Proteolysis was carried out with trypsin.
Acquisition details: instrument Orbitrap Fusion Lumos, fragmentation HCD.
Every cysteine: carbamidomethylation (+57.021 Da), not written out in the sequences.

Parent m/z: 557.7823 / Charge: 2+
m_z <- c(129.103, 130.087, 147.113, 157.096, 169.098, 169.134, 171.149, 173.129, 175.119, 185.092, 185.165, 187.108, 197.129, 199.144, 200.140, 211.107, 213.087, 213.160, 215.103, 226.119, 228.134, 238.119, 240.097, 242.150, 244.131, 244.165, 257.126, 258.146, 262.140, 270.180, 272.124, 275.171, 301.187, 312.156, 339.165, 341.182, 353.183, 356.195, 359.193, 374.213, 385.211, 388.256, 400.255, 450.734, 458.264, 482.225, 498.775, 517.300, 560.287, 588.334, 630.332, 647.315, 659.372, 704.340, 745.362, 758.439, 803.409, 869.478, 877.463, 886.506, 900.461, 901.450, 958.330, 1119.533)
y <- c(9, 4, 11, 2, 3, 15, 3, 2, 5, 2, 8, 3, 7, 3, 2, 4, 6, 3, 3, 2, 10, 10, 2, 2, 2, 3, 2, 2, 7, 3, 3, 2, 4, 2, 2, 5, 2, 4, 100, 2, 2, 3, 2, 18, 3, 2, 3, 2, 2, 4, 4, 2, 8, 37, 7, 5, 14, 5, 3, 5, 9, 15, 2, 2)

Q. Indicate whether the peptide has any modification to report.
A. No, none to report.

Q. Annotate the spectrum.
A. y1 (147.113), y2 (244.165), y3 (301.187), y4 (400.255), y5 (560.287), y6 (647.315), y7 (704.340), y8 (803.409), y9 (900.461), y9^2 (450.734), b2 (215.103), b3 (312.156), y1-H2O (129.103), y1-NH3 (130.087), a2 (187.108), internal-VGS-H2O (226.119), internal-VGS (244.131), internal-PVGS (341.182)

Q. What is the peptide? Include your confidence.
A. VDPVGSCVGPK
Estimated confidence: high, 99%
Also possible: none found
Another precursor seems to contribute: VQQVAAELQK, charge 2, m/z 557.32; its peaks: b2 (228.134), y2 (275.171), b3 (356.195), y3 (388.256), y4 (517.300), y5 (588.334), y6 (659.372), y7 (758.439), y8 (886.506)